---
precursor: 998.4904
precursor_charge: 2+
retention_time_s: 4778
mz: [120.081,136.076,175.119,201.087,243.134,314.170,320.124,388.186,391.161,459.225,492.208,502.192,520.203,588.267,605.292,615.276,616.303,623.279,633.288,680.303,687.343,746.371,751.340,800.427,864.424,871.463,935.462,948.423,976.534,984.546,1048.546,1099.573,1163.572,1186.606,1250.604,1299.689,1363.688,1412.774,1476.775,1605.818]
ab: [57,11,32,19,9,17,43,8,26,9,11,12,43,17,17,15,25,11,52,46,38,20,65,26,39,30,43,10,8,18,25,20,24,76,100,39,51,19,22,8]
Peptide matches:
#1 DGFAELISDLAIAGSVM[+15.9949]DR, probability 99%
Chemical formula: C85H138N22O31S; Monoisotopic mass: 1994.9619 Da; Precursor mass error: +2.2 ppm; Intensity explained: 96%; Backbone bonds with an ion: 13 of 18; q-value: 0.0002
Marked peaks:
y12	1250.60
y12-CH4SO	1186.61
y7	751.34
imm F	120.08
b6	633.29
y13	1363.69
y6	680.30
y9	935.46
b3	320.12
b5	520.20
y8	864.42
y13-CH4SO	1299.69
y7-CH4SO	687.34
y1	175.12
y9-CH4SO	871.46
b4	391.16
y8-CH4SO	800.43
y6-CH4SO	616.30
y10	1048.55
y11	1163.57
y14	1476.78
y11-CH4SO	1099.57
b7	746.37
y14-CH4SO	1412.77
int(AE)	201.09
y10-CH4SO	984.55
a6	605.29
int(AEL)	314.17
b6-H2O	615.28
b5-H2O	502.19
y5	623.28
a5	492.21
b9	948.42
y9-H2O^2	459.23
int(EL)	243.13
y15	1605.82

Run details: Recorded for this sample: organism: Metallosphaera javensis and Candidatus Micrarchaeota ARM-1; material: whole cells; treatment: co-culture with symbiont ARM-1. The digestion used trypsin. Acquired on Orbitrap Exploris 480 with HCD.